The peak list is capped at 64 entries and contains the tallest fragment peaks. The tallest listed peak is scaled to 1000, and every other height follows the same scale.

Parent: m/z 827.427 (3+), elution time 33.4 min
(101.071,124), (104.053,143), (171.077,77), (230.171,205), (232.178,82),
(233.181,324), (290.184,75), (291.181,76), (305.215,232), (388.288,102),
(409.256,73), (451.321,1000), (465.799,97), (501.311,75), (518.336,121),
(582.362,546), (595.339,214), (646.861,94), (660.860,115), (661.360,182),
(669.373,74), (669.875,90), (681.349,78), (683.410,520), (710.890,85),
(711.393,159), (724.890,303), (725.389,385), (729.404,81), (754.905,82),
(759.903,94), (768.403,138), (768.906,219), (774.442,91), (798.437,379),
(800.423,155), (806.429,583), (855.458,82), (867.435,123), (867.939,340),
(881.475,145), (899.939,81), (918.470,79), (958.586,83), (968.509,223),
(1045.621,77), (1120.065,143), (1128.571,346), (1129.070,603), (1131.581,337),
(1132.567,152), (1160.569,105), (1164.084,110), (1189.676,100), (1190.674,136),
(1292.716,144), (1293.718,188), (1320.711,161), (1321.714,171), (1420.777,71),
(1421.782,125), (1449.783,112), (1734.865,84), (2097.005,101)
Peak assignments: immonium Q (101.07) | immonium M (104.05) | tag ion (305.22) | y1 (451.32) | b2-NH3 (501.31) | b2 (518.34) | y2 (582.36) | b9 2+ (595.34) | b10 2+ (660.86) | b10 2+ isotope (661.36) | y3 (683.41) | b11 2+ (724.89) | b11 2+ isotope (725.39) | b4-NH3 (729.40) | b12 2+ (768.40) | b12 2+ isotope (768.91) | y4 (798.44) | y5-CH4SO (881.48) | b6 (958.59) | y6-CH4SO (968.51) | b7 (1045.62) | y7 (1160.57) | b9 (1189.68) | b9 isotope (1190.67) | a10 (1292.72) | a10 isotope (1293.72) | b10 (1320.71) | b10 isotope (1321.71)
First choice: [TMTpro]-GRPMVISSGMQSM[Oxidation]DTMK[TMTpro] (prob. 99%)
Monoisotopic mass: 2479.2552 Da | Share of listed intensity explained: 53% | Bonds covered: 11 of 16 | Protein's organism: Homo sapiens | Residues whose order the peaks leave open: G1-R2, P3-I6, S8-G9

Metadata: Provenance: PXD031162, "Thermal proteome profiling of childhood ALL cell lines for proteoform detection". Species sampled: Homo sapiens. Experimental condition: material: cells; health: childhood B cell precursor acute lymphoblastic leukemia; extract: soluble protein after heat treatment; fraction: 56. The protease here was trypsin. Instrument: Q Exactive HF; fragmentation: HCD.